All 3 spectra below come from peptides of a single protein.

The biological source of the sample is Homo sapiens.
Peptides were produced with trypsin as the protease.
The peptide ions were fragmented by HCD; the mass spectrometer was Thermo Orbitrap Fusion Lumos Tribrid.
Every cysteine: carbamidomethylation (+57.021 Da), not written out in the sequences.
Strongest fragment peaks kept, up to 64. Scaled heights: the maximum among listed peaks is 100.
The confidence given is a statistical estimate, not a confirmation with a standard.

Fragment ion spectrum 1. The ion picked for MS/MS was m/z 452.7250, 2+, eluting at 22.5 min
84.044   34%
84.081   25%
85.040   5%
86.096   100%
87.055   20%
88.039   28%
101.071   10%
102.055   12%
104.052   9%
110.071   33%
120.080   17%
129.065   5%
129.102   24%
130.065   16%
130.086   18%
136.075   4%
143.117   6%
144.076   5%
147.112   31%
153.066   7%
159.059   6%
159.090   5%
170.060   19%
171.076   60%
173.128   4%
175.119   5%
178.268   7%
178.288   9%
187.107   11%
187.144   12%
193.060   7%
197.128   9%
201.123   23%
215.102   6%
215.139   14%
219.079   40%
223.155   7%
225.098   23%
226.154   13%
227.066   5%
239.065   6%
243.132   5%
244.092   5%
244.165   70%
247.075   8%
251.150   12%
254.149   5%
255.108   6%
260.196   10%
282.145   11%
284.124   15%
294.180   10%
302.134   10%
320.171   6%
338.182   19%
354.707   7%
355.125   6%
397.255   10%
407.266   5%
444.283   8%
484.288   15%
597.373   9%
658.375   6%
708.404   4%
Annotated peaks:
ion	m/z
y1	147.112
y2	244.165
y4	444.283
y6	658.375
b2	247.075
y1-H2O	129.102
y1-NH3	130.086
y2-H2O	226.154
a1	88.039
a2	219.079
int(DVS-H2O)	284.124
int(DVS)	302.134
imm(K-NH3)	84.081
imm(L/I)	86.096
imm(M)	104.052
Proposed peptide: DMDVSLPK (confidence 0.95)

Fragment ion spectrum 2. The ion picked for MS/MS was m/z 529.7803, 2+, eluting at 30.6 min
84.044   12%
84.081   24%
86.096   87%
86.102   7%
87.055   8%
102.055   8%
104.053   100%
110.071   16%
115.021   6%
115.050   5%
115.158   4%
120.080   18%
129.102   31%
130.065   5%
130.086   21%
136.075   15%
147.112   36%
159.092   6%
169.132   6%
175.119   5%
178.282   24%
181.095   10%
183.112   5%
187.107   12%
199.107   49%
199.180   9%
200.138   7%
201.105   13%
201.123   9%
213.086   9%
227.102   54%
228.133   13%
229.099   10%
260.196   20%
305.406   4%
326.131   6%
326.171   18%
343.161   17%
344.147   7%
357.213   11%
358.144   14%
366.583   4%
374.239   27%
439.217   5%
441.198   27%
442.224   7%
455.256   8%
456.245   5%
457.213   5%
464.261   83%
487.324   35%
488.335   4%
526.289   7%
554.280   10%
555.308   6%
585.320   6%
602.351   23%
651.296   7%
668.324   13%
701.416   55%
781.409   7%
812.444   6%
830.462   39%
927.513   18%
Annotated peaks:
ion	m/z
y1	147.112
y2	260.196
y3	374.239
y4	487.324
y5	602.351
y6	701.416
y7	830.462
y8	927.513
y8++	464.261
b2	229.099
b3	358.144
b4	457.213
y1-H2O	129.102
y1-NH3	130.086
y3-NH3	357.213
y5-NH3	585.320
y7-H2O	812.444
y8-H2O++	455.256
a2	201.105
int(PE-CO)	199.107
int(LN-CO)	200.138
int(PE)	227.102
int(LN)	228.133
int(PEV)	326.171
int(DLN)	343.161
int(EVD)	344.147
int(PEVD)	441.198
int(DLNL)	456.245
int(PEVDL)	554.280
int(PEVDLN)	668.324
imm(E-H2O)	84.044
imm(K-NH3)	84.081
imm(L/I)	86.096
imm(N)	87.055
imm(E)	102.055
imm(M)	104.053
Proposed peptide: MPEVDLNLK (confidence 0.99)

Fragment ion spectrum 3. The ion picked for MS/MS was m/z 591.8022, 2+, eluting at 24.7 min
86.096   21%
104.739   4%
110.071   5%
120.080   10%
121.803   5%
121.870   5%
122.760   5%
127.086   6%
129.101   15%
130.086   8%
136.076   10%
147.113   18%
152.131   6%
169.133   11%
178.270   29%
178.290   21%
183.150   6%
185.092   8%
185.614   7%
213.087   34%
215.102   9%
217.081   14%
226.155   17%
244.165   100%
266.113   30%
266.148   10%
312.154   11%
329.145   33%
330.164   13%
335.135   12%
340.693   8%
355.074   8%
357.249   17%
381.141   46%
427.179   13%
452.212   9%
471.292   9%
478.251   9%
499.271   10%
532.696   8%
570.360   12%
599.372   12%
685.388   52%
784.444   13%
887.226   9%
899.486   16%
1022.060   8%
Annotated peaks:
ion	m/z
y1	147.113
y2	244.165
y3	357.249
y4	471.292
y5	570.360
y6	685.388
y8	899.486
y1-H2O	129.101
y1-NH3	130.086
y2-H2O	226.155
b3-H2O	266.113
b4-H2O	381.141
int(PD-CO)	185.092
int(PD)	213.087
int(DV)	215.102
int(PDV)	312.154
int(DVN)	329.145
int(PDVD)	427.179
imm(L/I)	86.096
Proposed peptide: EGPDVDVNLPK (confidence 0.99)

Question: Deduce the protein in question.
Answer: Neuroblast differentiation-associated protein AHNAK (AHNAK, Q09666).